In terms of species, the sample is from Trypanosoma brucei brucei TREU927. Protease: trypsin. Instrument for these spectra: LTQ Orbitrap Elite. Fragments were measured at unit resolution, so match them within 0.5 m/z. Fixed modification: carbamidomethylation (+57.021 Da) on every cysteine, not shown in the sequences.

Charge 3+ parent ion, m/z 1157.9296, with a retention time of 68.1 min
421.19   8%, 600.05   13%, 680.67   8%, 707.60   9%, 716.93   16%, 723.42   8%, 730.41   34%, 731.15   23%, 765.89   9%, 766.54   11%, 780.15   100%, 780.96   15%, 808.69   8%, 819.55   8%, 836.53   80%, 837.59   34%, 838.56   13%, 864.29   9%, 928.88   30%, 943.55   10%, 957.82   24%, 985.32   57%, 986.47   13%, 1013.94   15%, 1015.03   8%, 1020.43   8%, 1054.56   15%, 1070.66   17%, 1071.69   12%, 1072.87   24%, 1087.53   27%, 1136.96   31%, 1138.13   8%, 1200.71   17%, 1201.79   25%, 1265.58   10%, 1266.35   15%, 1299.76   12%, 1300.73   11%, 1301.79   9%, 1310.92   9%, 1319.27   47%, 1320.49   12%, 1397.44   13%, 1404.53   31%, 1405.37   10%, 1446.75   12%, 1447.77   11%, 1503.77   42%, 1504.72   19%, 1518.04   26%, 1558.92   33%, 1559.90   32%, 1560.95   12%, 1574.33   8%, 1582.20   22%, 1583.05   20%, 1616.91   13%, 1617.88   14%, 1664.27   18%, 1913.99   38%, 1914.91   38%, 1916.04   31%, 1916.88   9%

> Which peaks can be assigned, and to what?
b_14^2 at 780.15; b_8 at 836.53; b_18^2 at 985.32; y_12 at 1503.77; y_16 at 1913.99; y_16 iso1 at 1914.91; b_13^2 at 730.41; b_8 iso1 at 837.59; b_14 at 1558.92; b_14 iso1 at 1559.90; b_25^2 at 1404.53; b_21^2 at 1136.96; b_17^2 at 928.88; b_20^2 at 1087.53; b_27^2 at 1518.04; y_20^2 at 1201.79; y_16^2 at 957.82; b_28^2 at 1582.20; y_12 iso1 at 1504.72; b_10 at 1070.66; y_9 at 1200.71; b_19^2 at 1013.94; y_8-NH3 at 1054.56; y_13 iso1 at 1617.88; b_11^2 at 600.05; y_13 at 1616.91; y_11 at 1446.75; y_10 at 1299.76; y_11 iso1 at 1447.77; y_10 iso1 at 1300.73; b_23^2 at 1265.58; y_7 at 943.55; b_16^2 at 864.29; b_7 at 707.60; b_8-NH3 or b_15-H2O^2 at 819.55; y_3-NH3 at 421.19

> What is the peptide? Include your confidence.
RIGPIGLEPHQFNVPAELGFVEQYDNLQYK (near certain, 99%)

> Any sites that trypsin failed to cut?
1, on the C-terminal side of R1.

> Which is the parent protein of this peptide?
Uncharacterized protein (Tb11.47.0024, Q387C7), residues 657 to 686.

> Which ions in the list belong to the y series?
y7, y9, y10, y11, y12, y13, y16 and y20.